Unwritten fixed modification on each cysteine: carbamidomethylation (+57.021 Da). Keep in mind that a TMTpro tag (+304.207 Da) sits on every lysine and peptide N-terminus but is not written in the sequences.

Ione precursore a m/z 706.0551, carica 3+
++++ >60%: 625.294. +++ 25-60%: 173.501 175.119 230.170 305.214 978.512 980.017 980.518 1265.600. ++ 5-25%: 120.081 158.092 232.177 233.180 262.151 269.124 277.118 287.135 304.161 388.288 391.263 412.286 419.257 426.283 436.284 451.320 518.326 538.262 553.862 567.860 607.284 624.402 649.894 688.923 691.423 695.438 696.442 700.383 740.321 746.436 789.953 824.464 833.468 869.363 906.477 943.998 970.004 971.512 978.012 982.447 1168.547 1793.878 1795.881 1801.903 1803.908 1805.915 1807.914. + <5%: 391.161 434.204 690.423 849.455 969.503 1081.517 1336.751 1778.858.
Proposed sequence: NKPSVLEDSSFER, 0.99
Mods: only the fixed ones | Mass error: -1.1 ppm | Bonds covered: 12 of 12 | Precursor neutral mass: 2115.143 Da
Peak labels: 120.081: F immonium; 158.092: y1-NH3; 175.119: y1; 277.118: internal FE; 287.135: y2-NH3; 304.161: y2; 305.214: intact tag; 391.263: a1; 419.257: b1; 426.283: b2 2+; 434.204: y3-NH3; 518.326: b4 2+; 538.262: y4; 567.860: b5 2+; 607.284: y5-H2O; 624.402: b6 2+; 625.294: y5; 688.923: b7 2+; 700.383: precursor-NH3 3+; 740.321: y6; 746.436: b8 2+; 789.953: b9 2+; 824.464: b10-H2O 2+; 833.468: b10 2+; 849.455: y12 2+; 869.363: y7; 982.447: y8; 1081.517: y9; 1168.547: y10; 1265.600: y11

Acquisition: Source species: Rattus norvegicus. Experimental condition: material: whole brain. Digest: trypsin. Acquisition details: instrument Orbitrap Fusion, fragmentation HCD.